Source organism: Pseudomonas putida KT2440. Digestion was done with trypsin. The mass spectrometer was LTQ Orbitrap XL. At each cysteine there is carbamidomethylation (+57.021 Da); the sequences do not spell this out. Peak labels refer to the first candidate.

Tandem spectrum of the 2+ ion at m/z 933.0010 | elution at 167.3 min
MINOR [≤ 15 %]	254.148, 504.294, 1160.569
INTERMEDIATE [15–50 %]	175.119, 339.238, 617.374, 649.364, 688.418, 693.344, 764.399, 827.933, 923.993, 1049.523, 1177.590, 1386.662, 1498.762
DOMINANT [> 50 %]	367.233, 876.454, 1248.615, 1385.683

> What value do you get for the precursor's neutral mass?
1863.987 Da, found by subtracting 1.00728 from the m/z and multiplying the difference by 2.

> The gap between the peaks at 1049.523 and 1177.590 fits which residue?
gap=128.067; residue=glutamine (Q); residue mass=128.059

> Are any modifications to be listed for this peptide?
No reportable modification.

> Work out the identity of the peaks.
1248.615 = y(11)+ | 876.454 = y(16)++ | 1385.683 = y(12)+ | 367.233 = b(4)+ | 693.344 = y(12)++ | 649.364 = y(5)+ | 923.993 = prec-H2O++ | 1049.523 = y(9)+ | 1177.590 = y(10)+ | 175.119 = y(1)+ | 827.933 = y(15)++ | 617.374 = b(6)+ | 339.238 = a(4)+ | 764.399 = y(6)+ | 1498.762 = y(13)+ | 688.418 = b(7)+ | 254.148 = internal PGV | 504.294 = internal PGVLH | 1160.569 = y(10)-NH3+

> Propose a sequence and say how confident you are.
IPGVLHAQGLDDFVVER
ID confidence: 99%

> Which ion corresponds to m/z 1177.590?
m/z: 1177.590 | Ion: y(10)+ | Description: the last 10 residues (QGLDDFVVER), charge 1+

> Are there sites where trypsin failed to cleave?
No.

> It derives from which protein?
CTP synthase (pyrG, Q88MG1), residues 246 to 262.

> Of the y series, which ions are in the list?
y1, y5, y6, y9, y10, y11, y12, y13, y15 and y16.